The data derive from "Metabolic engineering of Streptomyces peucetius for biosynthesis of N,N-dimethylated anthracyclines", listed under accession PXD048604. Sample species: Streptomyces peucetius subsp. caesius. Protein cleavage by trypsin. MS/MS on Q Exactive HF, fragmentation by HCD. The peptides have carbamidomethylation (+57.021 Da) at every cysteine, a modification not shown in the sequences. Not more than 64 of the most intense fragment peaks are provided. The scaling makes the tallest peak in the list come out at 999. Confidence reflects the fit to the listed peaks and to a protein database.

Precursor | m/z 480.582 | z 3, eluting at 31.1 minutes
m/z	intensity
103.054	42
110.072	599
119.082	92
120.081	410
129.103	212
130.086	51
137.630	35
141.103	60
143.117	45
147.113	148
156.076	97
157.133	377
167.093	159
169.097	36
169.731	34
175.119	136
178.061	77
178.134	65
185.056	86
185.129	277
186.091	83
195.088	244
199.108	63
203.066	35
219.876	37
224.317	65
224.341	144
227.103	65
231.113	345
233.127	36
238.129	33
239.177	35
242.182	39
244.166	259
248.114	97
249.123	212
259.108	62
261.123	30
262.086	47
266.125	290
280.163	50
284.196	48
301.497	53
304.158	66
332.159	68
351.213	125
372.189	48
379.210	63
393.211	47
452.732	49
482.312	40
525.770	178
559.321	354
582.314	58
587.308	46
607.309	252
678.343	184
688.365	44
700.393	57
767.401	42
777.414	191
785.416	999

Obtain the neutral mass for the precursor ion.
Applying (m/z − 1.00728) × 3 yields 1438.724 Da.

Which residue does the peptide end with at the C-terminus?
Arginine, written R.

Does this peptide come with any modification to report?
No, none to report.

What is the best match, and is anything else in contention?
EFLAGHPEPTSVR - near certain, 99%

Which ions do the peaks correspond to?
{"H immonium": 110.072, "F immonium": 120.081, "y1": 175.119, "a2": 249.123, "b2-H2O": 259.108, "internal AGH": 266.125, "y5 2+": 280.163, "b3-H2O": 372.189, "internal LAGH": 379.210, "y7 2+": 393.211, "y8-H2O 2+": 452.732, "y10 2+": 525.770, "y5": 559.321, "y11 2+": 582.314, "y6": 688.365, "y7-H2O": 767.401, "y7": 785.416}

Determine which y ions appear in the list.
y1, y5, y6, y7, y10 and y11.

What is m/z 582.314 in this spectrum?
Assignment for m/z 582.314: y11 2+, i.e. the last 11 residues (LAGHPEPTSVR), charge 2+.